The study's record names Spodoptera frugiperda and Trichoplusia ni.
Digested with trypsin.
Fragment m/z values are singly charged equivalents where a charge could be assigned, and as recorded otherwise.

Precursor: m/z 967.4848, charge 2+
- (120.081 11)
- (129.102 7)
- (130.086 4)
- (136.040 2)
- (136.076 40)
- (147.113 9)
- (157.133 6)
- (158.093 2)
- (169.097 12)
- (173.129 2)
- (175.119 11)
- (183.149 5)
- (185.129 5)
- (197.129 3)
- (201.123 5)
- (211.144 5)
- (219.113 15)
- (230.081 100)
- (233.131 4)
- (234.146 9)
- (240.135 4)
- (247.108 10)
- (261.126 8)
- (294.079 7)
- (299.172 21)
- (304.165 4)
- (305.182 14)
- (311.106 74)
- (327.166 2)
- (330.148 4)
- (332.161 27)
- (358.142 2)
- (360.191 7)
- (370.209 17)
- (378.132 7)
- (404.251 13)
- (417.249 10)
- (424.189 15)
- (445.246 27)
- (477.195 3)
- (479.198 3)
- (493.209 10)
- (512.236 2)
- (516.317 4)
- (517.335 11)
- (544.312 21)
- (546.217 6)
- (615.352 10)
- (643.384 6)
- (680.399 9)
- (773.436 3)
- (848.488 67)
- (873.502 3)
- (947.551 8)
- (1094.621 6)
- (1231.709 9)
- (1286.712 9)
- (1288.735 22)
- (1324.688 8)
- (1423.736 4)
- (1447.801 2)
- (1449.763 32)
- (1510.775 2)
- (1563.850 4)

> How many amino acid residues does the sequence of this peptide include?
17 residues long.

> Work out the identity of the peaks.
147.113,y1
234.146,y2
305.182,y3
404.251,y4
517.335,y5
680.399,y6
848.488,y8
947.551,y9
1094.621,y10
1324.688,y12
1423.736,y13
1510.775,y14
311.106,b2
424.189,b3
129.102,y1-H2O
130.086,y1-NH3
247.108,b2-CH4SO
360.191,b3-CH4SO
493.209,b4-H2O
332.161,int. PAY
378.132,int. DDF
445.246,int. PAYL
477.195,int. VDDF
544.312,int. PAYLV
615.352,int. PAYLVA
120.081,immonium F
136.076,immonium Y

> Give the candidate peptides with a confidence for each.
- YM(ox)LSVDDFVPAYLVASK	secure

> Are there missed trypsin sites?
None present.